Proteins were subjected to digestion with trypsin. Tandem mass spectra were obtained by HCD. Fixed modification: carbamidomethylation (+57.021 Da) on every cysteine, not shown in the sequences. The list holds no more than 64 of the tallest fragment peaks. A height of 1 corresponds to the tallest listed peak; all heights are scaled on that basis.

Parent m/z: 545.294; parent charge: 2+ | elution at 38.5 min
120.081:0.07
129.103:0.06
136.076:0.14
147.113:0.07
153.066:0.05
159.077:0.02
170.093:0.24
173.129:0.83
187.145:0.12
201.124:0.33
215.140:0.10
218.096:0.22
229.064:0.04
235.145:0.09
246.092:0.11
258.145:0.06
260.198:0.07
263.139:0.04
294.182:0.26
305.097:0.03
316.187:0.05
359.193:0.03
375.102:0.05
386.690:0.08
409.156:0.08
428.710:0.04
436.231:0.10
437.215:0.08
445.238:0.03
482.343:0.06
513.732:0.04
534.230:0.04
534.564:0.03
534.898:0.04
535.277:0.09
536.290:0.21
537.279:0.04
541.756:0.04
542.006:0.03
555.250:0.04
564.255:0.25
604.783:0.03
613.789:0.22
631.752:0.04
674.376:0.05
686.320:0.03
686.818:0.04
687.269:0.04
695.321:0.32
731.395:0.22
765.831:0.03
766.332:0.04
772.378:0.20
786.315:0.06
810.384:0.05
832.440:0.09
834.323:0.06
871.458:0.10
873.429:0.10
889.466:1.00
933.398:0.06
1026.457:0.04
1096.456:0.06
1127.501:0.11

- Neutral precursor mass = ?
  Taking the proton mass 1.00728 off the m/z and then multiplying by 2 gives 1088.573 Da.

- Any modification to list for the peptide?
  Yes. On the peptide: deamidation on Q8.

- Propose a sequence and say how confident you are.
  SIGTGGIQ[+0.9840]DLK (prob. 99%)

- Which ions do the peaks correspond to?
  129.103 y1-H2O
147.113 y1
159.077 internal-GT
173.129 a2
201.124 b2
258.145 b3
260.198 y2
359.193 b4
436.231 y9-H2O++
445.238 y9++
536.290 parent-H2O++
674.376 y6
731.395 y7
832.440 y8
871.458 y9-H2O
889.466 y9
Probable co-eluting peptide: NMYVTSEHTYDFK [z=3] - b2 246.092, y2 294.182, b3 409.156, y6 810.384, y8 1026.457, y9 1127.501